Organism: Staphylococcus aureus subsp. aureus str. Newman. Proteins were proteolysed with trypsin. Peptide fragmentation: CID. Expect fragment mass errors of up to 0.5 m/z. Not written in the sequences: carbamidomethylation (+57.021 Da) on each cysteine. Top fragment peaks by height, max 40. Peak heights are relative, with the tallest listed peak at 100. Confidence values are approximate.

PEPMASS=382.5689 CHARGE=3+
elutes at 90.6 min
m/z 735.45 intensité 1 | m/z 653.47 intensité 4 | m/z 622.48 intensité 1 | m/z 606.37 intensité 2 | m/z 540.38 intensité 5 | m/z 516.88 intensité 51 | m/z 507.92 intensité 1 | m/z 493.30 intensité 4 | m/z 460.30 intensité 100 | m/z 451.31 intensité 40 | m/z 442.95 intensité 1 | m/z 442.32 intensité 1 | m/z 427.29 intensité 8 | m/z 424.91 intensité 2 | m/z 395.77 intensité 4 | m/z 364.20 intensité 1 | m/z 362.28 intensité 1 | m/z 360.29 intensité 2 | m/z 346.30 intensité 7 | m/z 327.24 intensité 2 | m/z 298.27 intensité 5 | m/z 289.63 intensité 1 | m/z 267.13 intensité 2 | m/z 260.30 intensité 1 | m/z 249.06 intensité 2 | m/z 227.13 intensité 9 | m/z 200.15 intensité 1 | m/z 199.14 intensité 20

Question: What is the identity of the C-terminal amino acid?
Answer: Arginine (R)

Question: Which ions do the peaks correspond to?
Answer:
mz,ion
298.27,y2
427.29,y3
540.38,y4
653.47,y5
327.24,y5^2
395.77,y6^2
460.30,y7^2
516.88,y8^2
227.13,b2
493.30,b4
606.37,b5
451.31,y7-H2O^2
199.14,a2

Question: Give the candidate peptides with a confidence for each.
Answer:
1. LIEHLLEIR[Label:13C(6)15N(4)] (prob. 99%)

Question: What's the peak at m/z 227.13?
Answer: That peak, m/z 227.13, is b2: the first 2 residues (LI), charge 1+.